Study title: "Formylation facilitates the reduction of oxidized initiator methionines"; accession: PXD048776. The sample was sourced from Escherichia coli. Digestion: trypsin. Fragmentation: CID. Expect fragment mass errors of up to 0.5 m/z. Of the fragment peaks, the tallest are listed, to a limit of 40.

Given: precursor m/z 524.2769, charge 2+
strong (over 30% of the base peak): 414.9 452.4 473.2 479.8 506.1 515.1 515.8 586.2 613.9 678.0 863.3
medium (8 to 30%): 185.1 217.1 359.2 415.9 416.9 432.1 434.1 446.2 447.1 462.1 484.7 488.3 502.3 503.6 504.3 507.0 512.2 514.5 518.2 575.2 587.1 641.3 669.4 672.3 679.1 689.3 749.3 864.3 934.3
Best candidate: LANYLNPDK (99%)
PTMs: none; Formula: C47H74N12O15; Calculated monoisotopic mass: 1046.5397 Da; Precursor mass error: -0.4 ppm; Intensity explained: 37%; Bond coverage: 6 of 8; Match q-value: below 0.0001; Protein match: Lipoate-protein ligase A (lplA, P60776); Species: Escherichia coli
Interpreted peaks:
mz,ion
185.1,b2
359.2,y3
432.1,y7 2+
434.1,a4
462.1,b4
473.2,y4
515.1,p-H2O 2+
575.2,b5
586.2,y5
587.1,y5 isotope
672.3,b6-NH3
689.3,b6
749.3,y6
863.3,y7
864.3,y7 isotope
934.3,y8